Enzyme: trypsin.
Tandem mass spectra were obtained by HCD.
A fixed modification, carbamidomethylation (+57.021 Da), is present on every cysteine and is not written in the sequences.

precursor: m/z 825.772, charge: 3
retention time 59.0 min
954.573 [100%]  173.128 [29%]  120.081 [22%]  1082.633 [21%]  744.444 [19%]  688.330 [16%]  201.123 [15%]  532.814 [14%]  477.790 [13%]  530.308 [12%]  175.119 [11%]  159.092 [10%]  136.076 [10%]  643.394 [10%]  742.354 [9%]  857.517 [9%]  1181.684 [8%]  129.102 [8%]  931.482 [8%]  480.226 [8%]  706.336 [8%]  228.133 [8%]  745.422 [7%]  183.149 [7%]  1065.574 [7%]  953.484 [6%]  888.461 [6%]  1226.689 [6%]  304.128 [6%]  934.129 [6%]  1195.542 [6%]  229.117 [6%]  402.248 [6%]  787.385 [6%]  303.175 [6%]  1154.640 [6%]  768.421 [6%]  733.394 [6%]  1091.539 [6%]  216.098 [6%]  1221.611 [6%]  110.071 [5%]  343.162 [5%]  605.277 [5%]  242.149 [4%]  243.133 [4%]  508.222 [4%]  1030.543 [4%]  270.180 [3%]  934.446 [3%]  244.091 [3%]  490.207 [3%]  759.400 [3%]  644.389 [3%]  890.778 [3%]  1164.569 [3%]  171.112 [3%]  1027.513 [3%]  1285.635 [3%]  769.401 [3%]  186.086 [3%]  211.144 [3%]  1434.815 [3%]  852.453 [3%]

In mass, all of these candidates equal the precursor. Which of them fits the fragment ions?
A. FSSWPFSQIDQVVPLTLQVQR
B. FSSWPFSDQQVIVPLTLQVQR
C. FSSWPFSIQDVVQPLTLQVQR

FSSWPFSIQDVVQPLTLQVQR (C). The b and y ion matches total 12 for A, 11 for B and 14 for C.

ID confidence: near certain
Marked peaks:
y8: 954.57
int. SI-CO: 173.13
F immonium: 120.08
y9: 1082.63
y6: 744.44
int. PFSIQD: 688.33
int. SI: 201.12
y9-H2O++: 532.81
y8++: 477.79
y4: 530.31
y1: 175.12
W immonium: 159.09
y5: 643.39
y7: 857.52
y10: 1181.68
a4: 480.23
int. VQ: 228.13
int. PL-CO: 183.15
b3-H2O: 304.13
b10: 1195.54
y3: 402.25
y2: 303.18
int. QD-CO: 216.10
int. QDV: 343.16
b5: 605.28
int. IQ: 242.15
b4: 508.22
b8-H2O: 934.45
int. QD: 244.09
b4-H2O: 490.21
int. PL: 211.14